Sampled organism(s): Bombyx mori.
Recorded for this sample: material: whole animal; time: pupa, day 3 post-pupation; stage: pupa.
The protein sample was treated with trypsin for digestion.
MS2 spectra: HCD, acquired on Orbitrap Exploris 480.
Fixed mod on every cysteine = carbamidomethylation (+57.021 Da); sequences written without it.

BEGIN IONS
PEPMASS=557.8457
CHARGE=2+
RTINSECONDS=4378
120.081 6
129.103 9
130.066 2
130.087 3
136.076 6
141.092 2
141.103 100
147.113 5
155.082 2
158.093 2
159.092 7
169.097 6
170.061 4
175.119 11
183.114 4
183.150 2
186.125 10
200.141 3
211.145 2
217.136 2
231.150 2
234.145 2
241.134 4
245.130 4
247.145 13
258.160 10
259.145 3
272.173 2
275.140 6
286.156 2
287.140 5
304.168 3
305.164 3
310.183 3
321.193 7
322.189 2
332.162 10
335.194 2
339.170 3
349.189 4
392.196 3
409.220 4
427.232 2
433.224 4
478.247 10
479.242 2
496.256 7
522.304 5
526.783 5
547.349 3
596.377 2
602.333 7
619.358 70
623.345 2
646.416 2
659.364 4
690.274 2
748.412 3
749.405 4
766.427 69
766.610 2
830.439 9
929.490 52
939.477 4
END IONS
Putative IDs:
- QVQLVVITSK (highly likely, 90%)
Modifications: none; Formula: C50H91N13O15; Monoisotopic mass: 1113.6758 Da; Precursor mass error: +1.0 ppm
Annotation:
* 129.103 = y1-H2O+
* 130.087 = y1-NH3+
* 147.113 = y1+
* 200.141 = a2+
* 234.145 = y2+
* 335.194 = y3+
* 339.170 = b3-NH3+
* 547.349 = y5+
* 646.416 = y6+